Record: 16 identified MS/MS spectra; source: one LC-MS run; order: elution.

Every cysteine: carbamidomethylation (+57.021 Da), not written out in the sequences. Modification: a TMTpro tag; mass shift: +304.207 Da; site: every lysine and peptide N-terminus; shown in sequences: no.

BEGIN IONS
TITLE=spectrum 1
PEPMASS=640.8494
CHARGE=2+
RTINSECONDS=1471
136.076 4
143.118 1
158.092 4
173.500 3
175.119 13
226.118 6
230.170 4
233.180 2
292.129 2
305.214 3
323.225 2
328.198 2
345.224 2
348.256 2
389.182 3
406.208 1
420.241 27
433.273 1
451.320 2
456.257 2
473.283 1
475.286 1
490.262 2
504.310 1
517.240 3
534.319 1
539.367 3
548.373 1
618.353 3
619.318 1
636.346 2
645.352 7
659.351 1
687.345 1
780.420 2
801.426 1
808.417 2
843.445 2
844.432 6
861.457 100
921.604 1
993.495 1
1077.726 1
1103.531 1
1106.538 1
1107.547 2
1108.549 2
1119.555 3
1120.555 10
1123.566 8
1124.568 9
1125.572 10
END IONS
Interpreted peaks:
ion	m/z
y1	175.119
y3	345.224
y4	473.283
y5	636.346
y7	861.457
b1	420.241
b3	645.352
b4	808.417
b6	993.495
y1-NH3	158.092
y3-NH3	328.198
y4-NH3	456.257
y5-NH3	619.318
y7-NH3	844.432
a4	780.420
int(PQ)	226.118
int(QY)	292.129
int(PQY)	389.182
int(PQYQ)	517.240
int(PQYQGL)	687.345
immonium Y	136.076
tag ion	305.214
Hits:
  DPQYQGLR, 99%

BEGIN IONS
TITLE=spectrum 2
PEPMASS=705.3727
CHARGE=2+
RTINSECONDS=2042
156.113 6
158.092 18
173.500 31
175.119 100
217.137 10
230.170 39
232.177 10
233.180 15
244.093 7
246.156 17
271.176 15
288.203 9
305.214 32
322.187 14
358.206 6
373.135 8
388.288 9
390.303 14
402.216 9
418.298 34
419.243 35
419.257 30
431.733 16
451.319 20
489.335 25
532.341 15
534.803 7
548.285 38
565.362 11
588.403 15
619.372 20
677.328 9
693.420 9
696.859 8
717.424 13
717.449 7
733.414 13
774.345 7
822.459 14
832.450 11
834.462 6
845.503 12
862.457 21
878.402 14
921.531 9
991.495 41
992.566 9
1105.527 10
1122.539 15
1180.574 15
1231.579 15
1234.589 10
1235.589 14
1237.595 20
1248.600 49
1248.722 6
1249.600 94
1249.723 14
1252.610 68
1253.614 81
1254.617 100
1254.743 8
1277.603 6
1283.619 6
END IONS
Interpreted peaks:
ion	m/z
y1	175.119
y2	288.203
y3	419.243
y4	548.285
y5	677.328
y7	878.402
b1	419.257
b2	532.341
b3	619.372
b4	733.414
b5	862.457
b6	991.495
b7	1122.539
y1-NH3	158.092
y2-NH3	271.176
y3-NH3	402.216
y6-NH3	774.345
a5	834.462
parent-NH3^2	696.859
int(NEE)	373.135
tag ion	305.214
Hits:
  NLSNEEMIR, 99%

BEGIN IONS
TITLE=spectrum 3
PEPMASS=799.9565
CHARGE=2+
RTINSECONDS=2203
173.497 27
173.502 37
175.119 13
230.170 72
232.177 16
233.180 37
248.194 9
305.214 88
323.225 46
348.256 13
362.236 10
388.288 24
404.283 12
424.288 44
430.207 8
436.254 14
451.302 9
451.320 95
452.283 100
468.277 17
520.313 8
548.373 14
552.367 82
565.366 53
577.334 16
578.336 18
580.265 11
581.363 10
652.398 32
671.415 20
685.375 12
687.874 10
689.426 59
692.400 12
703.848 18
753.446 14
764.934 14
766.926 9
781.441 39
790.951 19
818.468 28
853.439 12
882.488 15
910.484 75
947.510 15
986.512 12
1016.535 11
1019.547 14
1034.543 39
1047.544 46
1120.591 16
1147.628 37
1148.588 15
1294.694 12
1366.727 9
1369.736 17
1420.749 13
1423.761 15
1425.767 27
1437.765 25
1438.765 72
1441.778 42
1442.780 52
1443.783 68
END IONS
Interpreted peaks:
ion	m/z
y1	451.320
y2	552.367
y3	689.426
y4	818.468
y5	947.510
y6	1034.543
y7	1147.628
b1	452.283
b2	565.366
b3	652.398
b4	781.441
b5	910.484
b6	1047.544
b7	1148.588
y3-H2O	671.415
y6-H2O	1016.535
a1	424.288
a4	753.446
a5	882.488
a6	1019.547
a7	1120.591
parent-H2O^2	790.951
tag ion	305.214
Hits:
  FLSEEHTK, 99%

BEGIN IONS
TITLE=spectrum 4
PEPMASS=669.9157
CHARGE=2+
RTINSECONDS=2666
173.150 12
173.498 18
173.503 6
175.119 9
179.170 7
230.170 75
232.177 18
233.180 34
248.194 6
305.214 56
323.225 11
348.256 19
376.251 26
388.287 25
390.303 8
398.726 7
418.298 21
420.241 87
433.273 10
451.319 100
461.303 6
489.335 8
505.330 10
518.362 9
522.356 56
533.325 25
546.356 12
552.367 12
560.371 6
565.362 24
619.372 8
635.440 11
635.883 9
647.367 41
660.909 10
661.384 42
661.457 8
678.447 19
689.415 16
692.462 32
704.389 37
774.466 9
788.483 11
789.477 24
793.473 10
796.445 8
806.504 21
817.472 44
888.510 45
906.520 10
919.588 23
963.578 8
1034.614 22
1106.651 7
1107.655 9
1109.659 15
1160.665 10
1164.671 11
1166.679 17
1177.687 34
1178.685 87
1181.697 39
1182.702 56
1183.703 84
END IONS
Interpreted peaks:
ion	m/z
y1	451.319
y2	522.356
y3	635.440
y4	692.462
y5	806.504
y6	919.588
b1	420.241
b2	533.325
b3	647.367
b4	704.389
b5	817.472
b6	888.510
y5-NH3	789.477
a2	505.330
a3	619.372
parent-H2O^2	660.909
tag ion	305.214
Hits:
  DLNGLAK, 99%

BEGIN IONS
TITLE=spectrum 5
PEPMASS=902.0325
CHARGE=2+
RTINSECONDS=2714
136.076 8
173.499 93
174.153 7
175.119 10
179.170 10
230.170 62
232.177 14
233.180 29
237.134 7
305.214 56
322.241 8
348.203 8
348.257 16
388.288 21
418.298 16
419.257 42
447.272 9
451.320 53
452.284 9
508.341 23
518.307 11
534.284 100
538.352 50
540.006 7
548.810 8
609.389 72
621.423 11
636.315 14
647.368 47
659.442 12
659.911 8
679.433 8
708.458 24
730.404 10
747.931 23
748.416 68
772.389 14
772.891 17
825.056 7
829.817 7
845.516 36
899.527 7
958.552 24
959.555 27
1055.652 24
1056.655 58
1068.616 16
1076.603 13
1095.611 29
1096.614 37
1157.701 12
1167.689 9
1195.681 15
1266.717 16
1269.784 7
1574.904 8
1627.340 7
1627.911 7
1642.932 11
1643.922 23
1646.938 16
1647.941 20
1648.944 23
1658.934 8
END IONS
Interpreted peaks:
ion	m/z
y1	451.320
y2	538.352
y3	609.389
y4	708.458
y5	845.516
y7	1055.652
y9	1269.784
b1	419.257
b2	534.284
b3	647.368
b4	748.416
b6	958.552
b7	1095.611
b4-H2O	730.404
int(PLH)	348.203
int(PLHV)	447.272
int(PLHVA)	518.307
tag ion	305.214
b6 M+1	959.555
b7 M+1	1096.614
Hits:
  NDITPLHVASK, 99%

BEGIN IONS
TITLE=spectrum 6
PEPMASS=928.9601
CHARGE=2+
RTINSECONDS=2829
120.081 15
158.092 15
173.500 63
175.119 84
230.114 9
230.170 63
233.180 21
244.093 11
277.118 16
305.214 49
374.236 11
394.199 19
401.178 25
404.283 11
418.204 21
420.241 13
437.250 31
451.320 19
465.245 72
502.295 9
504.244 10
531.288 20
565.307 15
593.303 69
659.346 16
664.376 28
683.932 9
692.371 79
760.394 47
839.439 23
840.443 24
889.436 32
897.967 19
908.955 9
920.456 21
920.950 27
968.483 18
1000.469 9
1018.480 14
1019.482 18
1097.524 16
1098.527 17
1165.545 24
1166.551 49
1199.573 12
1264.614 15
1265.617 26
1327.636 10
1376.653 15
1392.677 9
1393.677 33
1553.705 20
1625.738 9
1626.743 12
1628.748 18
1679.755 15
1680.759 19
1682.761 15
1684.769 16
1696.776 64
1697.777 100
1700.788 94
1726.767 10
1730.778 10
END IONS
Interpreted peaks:
ion	m/z
y1	175.119
y4	418.204
y5	531.288
y6	659.346
y7	760.394
y8	889.436
y9	1018.480
y10	1165.545
y11	1264.614
y12	1392.677
b1	465.245
b2	593.303
b3	692.371
b4	839.439
b5	968.483
b6	1097.524
y1-NH3	158.092
y4-NH3	401.178
y9-H2O	1000.469
a1	437.250
a2	565.307
a3	664.376
int(TQ)	230.114
int(GGE)	244.093
int(FE)	277.118
int(QVFE)	504.244
immonium F	120.081
tag ion	305.214
b4 M+1	840.443
b6 M+1	1098.527
Hits:
  CQVFEETQIGGER, 99%

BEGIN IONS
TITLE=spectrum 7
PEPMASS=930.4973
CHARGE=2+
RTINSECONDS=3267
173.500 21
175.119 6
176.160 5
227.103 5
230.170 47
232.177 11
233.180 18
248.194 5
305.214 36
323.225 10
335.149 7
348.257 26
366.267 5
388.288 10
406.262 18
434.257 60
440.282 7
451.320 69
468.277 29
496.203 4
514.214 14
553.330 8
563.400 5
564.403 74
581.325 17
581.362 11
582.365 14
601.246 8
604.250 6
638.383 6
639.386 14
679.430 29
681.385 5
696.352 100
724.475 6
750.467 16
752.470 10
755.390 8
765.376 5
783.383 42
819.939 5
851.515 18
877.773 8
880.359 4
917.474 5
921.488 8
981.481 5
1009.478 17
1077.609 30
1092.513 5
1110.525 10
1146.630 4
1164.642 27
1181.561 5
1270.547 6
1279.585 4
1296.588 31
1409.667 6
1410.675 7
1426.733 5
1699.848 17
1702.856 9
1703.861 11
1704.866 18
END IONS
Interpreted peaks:
ion	m/z
y1	451.320
y2	564.403
y3	679.430
y4	750.467
y5	851.515
y7	1077.609
y8	1164.642
y10	1426.733
b1	434.257
b2	581.325
b3	696.352
b4	783.383
b6	1009.478
b7	1110.525
b8	1181.561
b9	1296.588
b10	1409.667
y8-H2O	1146.630
b4-H2O	765.376
b7-H2O	1092.513
a1	406.262
a2	553.330
a4	755.390
a6	981.481
parent-H2O^2	921.488
int(PE)	227.103
int(PETAD)	514.214
tag ion	305.214
b10 M+1	1410.675
Hits:
  EFDSPETADLK, 99%

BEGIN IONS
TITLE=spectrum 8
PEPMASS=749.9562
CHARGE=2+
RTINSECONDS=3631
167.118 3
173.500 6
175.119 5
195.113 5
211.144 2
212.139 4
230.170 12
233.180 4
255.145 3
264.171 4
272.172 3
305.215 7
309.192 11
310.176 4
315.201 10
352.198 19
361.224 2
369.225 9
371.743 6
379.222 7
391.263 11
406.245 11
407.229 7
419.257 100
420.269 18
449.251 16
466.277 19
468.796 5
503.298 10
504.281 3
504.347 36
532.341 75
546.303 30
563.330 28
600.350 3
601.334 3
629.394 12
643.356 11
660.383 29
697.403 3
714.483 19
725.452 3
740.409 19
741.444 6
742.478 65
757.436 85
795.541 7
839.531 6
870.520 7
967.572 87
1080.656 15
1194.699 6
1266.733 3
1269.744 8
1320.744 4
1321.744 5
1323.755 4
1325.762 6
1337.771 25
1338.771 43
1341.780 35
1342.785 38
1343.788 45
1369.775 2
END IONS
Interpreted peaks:
ion	m/z
y1	175.119
y2	272.172
y3	369.225
y4	466.277
y5	563.330
y6	660.383
y7	757.436
y7^2	379.222
y8	870.520
y9	967.572
y10	1080.656
b1	419.257
b2	532.341
b3	629.394
b4	742.478
b5	839.531
y2-NH3	255.145
y3-NH3	352.198
y4-NH3	449.251
y5-NH3	546.303
y6-NH3	643.356
y7-NH3	740.409
b4-NH3	725.452
a1	391.263
a2	504.347
a4	714.483
parent-NH3^2	741.444
int(PP-CO)	167.118
int(PP)	195.113
int(LP)	211.144
tag ion	305.215
Hits:
  NLPLPPPPPPR, 99%

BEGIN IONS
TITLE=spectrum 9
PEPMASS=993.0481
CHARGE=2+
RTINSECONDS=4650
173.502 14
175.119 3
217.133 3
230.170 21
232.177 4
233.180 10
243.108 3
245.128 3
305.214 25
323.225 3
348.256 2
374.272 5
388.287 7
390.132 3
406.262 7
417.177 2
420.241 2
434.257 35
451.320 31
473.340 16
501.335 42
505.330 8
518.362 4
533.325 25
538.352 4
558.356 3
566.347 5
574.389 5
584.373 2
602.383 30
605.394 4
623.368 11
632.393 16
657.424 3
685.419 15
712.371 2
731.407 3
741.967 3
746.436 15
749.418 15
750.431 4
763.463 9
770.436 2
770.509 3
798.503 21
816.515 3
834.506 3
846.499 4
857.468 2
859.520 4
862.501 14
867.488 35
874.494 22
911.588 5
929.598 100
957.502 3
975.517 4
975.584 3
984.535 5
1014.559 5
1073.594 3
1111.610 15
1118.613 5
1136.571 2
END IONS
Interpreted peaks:
ion	m/z
y1	451.320
y2	566.347
y3	623.368
y4	770.436
y5	867.488
y6	1014.559
y7	1111.610
b1	434.257
b2	533.325
b3	632.393
b4	746.436
b5	874.494
b7	1118.613
b5-NH3	857.468
a1	406.262
a2	505.330
a5	846.499
parent-NH3^2	984.535
int(PFGD)	417.177
tag ion	305.214
Hits:
  EVVNQPFPFGDK, 99%

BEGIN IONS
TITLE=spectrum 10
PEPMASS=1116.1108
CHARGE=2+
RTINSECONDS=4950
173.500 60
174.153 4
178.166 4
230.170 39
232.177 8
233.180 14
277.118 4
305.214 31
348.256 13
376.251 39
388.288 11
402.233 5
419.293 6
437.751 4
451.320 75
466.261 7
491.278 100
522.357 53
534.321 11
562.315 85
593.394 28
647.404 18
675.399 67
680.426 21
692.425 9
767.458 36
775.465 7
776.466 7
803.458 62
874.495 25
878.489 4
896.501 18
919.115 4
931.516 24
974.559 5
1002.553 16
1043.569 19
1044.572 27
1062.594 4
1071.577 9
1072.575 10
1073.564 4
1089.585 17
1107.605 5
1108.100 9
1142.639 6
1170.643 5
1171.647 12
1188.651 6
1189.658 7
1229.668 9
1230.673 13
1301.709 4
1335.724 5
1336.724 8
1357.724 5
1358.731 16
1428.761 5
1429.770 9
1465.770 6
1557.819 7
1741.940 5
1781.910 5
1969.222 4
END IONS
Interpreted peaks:
ion	m/z
y1	451.320
y2	522.357
y3	593.394
y4	680.426
y5	767.458
y6	896.501
y7	1043.569
y8	1142.639
y9	1229.668
y11	1357.724
y12	1428.761
b1	376.251
b2	491.278
b3	562.315
b4	675.399
b5	803.458
b6	874.495
b7	931.516
b8	1002.553
b9	1089.585
b10	1188.651
b11	1335.724
y6-H2O	878.489
b9-H2O	1071.577
b10-H2O	1170.643
a1	348.256
a3	534.321
a4	647.404
a5	775.465
a8	974.559
parent-NH3^2	1107.605
int(FE)	277.118
tag ion	305.214
b9-H2O M+1	1072.575
parent-NH3^2 M+1	1108.100
b10 M+1	1189.658
y9 M+1	1230.673
b11 M+1	1336.724
y12 M+1	1429.770
Hits:
  ADALQAGASVFESSAAK, 99%

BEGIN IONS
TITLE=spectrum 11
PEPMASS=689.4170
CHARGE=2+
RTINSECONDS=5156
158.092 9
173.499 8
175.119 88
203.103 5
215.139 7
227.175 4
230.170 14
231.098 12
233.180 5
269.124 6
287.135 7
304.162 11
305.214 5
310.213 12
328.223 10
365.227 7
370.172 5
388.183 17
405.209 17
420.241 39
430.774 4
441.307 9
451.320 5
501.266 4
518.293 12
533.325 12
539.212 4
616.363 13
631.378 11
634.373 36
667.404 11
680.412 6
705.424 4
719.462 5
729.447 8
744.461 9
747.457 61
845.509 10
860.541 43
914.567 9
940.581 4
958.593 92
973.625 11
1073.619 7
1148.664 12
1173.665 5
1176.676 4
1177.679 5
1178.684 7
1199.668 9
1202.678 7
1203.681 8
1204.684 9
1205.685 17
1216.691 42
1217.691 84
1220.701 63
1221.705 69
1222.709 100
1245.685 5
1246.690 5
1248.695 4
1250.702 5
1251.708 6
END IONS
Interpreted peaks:
ion	m/z
y1	175.119
y2	304.162
y3	405.209
y4	518.293
y5	631.378
y6	744.461
y7	845.509
y8	958.593
b1	420.241
b2	533.325
b3	634.373
b4	747.457
b5	860.541
b6	973.625
y1-NH3	158.092
y2-NH3	287.135
y3-NH3	388.183
y4-NH3	501.266
y8-H2O	940.581
b3-H2O	616.363
b4-H2O	729.447
a4	719.462
parent-H2O^2	680.412
int(TE-CO)	203.103
int(LT)	215.139
int(LL)	227.175
int(TE)	231.098
int(LTL-H2O)	310.213
int(LTL)	328.223
int(LTLL)	441.307
tag ion	305.214
Hits:
  DLTLLITER, 99%

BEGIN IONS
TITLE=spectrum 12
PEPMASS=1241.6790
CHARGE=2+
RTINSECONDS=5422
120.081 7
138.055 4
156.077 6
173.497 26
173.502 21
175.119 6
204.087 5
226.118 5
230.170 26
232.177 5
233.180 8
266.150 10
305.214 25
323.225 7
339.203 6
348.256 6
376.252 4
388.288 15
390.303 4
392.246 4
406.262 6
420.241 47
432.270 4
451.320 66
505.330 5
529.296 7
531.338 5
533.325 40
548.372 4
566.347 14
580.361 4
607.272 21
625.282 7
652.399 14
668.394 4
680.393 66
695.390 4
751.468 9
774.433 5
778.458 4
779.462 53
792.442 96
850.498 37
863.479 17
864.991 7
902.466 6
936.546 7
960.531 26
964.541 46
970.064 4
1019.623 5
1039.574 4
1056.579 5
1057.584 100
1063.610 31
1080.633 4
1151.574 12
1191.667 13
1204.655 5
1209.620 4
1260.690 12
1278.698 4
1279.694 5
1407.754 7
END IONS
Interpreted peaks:
ion	m/z
y1	451.320
y2	566.347
y3	695.390
y4	792.442
y5	863.479
y6	960.531
y7	1057.584
y8	1204.655
b1	420.241
b2	533.325
b3	680.393
b4	779.462
b5	850.498
b6	964.541
b7	1063.610
b8	1191.667
b9	1278.698
y4-H2O	774.433
y7-H2O	1039.574
b9-H2O	1260.690
b10-H2O	1407.754
a1	392.246
a2	505.330
a3	652.399
a4	751.468
a6	936.546
int(PPA)	266.150
int(PPAPED)	607.272
immonium F	120.081
tag ion	305.214
b9 M+1	1279.694
Hits:
  DLFVANVQSFPPAPEDK, 99%

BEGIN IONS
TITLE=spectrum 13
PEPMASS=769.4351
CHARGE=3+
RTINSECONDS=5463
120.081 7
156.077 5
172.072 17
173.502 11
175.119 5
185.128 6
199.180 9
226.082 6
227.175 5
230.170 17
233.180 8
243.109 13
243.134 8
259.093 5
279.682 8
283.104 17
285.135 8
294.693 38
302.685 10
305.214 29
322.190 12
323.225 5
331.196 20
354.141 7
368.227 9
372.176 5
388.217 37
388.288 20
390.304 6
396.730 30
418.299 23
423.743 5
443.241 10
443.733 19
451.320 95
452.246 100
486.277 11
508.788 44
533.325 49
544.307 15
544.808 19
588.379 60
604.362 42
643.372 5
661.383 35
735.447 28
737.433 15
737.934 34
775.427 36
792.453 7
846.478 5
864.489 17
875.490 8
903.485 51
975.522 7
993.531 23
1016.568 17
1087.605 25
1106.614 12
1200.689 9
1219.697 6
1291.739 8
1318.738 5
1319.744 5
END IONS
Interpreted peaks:
ion	m/z
y1	451.320
y2	588.379
y2^2	294.693
y3	735.447
y3^2	368.227
y4	864.489
y5	993.531
y6	1106.614
y7	1219.697
b1	418.299
b2	533.325
b3	604.362
b4	661.383
b5	775.427
b6	903.485
b7	1016.568
b8	1087.605
b9	1200.689
y4-H2O	846.478
y4-H2O^2	423.743
y5-H2O	975.522
y6-H2O^2	544.808
b4-H2O	643.372
a1	390.304
a6	875.490
int(GN)	172.072
int(LA)	185.128
int(LI-CO)	199.180
int(LI)	227.175
int(NQ)	243.109
int(IE)	243.134
int(EE)	259.093
int(FH)	285.135
int(IEE)	372.176
immonium F	120.081
tag ion	305.214
Hits:
  LDAGNQLALIEEFHK, 99%

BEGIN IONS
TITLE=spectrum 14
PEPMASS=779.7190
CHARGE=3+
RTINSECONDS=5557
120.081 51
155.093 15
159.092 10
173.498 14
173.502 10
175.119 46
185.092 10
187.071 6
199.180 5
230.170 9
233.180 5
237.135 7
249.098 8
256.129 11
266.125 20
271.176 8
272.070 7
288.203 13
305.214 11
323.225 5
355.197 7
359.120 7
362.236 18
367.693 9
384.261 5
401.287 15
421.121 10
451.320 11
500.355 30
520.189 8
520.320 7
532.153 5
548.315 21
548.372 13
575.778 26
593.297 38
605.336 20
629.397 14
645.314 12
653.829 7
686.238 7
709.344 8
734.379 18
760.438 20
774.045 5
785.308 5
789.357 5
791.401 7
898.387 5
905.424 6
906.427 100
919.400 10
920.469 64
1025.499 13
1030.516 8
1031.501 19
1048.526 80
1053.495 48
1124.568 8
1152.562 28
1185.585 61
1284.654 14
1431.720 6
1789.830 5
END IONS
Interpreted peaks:
ion	m/z
y1	175.119
y2	288.203
y3	401.287
y4	500.355
y5	629.397
y6	760.438
y7	920.469
y8	1048.526
y9	1185.585
y9^2	593.297
y10	1284.654
y11	1431.720
y15	1789.830
b1	362.236
b2	548.315
b3	605.336
b4	734.379
b5	791.401
b6	906.427
b7	1053.495
b8	1152.562
b9^2	645.314
b10^2	709.344
b11^2	789.357
b13^2	919.400
y2-NH3	271.176
y3-NH3	384.261
y8-H2O	1030.516
y8-NH3	1031.501
a2	520.320
a7	1025.499
a8	1124.568
parent-NH3^3	774.045
int(GE)	187.071
int(VH)	237.135
int(HQ)	266.125
int(GEGD)	359.120
int(CME)	421.121
int(CMEV)	520.189
immonium F	120.081
immonium W	159.092
tag ion	305.214
Hits:
  GWGEGDFVHQCMEVLLR, 99%

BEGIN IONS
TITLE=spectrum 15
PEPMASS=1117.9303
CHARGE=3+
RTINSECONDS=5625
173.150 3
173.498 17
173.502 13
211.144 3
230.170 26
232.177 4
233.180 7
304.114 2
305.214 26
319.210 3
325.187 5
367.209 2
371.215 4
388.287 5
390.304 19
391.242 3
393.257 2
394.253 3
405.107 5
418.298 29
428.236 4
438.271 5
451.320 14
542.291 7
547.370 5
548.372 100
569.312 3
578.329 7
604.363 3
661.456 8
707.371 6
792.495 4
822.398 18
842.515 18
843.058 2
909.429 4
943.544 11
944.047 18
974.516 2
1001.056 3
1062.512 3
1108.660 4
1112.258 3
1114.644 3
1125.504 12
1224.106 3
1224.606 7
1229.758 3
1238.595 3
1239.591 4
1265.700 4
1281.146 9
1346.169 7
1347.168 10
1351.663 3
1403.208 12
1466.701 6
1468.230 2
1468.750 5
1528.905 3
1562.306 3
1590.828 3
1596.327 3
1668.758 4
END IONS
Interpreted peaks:
ion	m/z
y1	451.320
y2	548.372
y3	661.456
y4	792.495
y8	1229.758
y12^2	842.515
y14^2	943.544
y15^2	1001.056
y20^2	1265.700
b1	418.298
b2	578.329
b3	707.371
b4	822.398
b5	909.429
b7	1125.504
b8	1238.595
b9	1351.663
b10	1466.701
b12	1668.758
b19^2	1224.106
b21^2	1346.169
a1	390.304
parent-NH3^3	1112.258
int(PL)	211.144
int(SSE)	304.114
int(PLN)	325.187
int(CED)	405.107
int(PLNI)	438.271
int(PLNIM)	569.312
tag ion	305.214
y14^2 M+1	944.047
b19^2 M+1	1224.606
b8 M+1	1239.591
Hits:
  ICEDSSELLDSDALNRPLNIMIPK, 99%

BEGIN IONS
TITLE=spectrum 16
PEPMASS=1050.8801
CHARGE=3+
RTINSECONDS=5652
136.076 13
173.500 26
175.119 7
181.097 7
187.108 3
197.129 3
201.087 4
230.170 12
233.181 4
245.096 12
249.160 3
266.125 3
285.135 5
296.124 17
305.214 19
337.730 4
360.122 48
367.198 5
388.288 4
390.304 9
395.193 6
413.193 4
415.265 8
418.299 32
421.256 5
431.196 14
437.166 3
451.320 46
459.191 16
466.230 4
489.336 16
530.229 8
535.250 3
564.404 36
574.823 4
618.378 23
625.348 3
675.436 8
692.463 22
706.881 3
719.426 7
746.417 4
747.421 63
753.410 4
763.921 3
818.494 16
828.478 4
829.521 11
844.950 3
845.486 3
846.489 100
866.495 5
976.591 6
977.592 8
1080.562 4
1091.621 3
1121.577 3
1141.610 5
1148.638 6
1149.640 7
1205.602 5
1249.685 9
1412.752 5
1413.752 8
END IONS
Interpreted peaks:
ion	m/z
y1	451.320
y2	564.404
y3	692.463
y4	829.521
y4^2	415.265
y5	976.591
y6	1091.621
y7	1148.638
y7^2	574.823
y8	1249.685
y8^2	625.348
y9	1412.752
y9^2	706.881
y11^2	844.950
b1	418.299
b2	489.336
b3	618.378
b4	747.421
b5	846.489
b8	1205.602
y3-NH3	675.436
b5-H2O	828.478
b8-CH4SO	1141.610
a1	390.304
a4	719.426
a5	818.494
int(VP)	197.129
int(AE)	201.087
int(PM(+15.99))	245.096
int(HQ)	266.125
int(FH)	285.135
int(PM(+15.99)D)	360.122
int(FHQ)	413.193
int(YTGD)	437.166
int(VPM(+15.99)D)	459.191
int(PM(+15.99)DVA)	530.229
immonium Y	136.076
tag ion	305.214
y7 M+1	1149.640
y9 M+1	1413.752
Hits:
  LAEEVPM(+15.99)DVASYLYTGDFHQLK, 99%

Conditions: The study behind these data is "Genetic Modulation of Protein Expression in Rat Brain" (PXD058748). The specimen is from Rattus norvegicus. Sample conditions: material: whole brain. Digestion: trypsin. Instrument and fragmentation method: Orbitrap Fusion, HCD.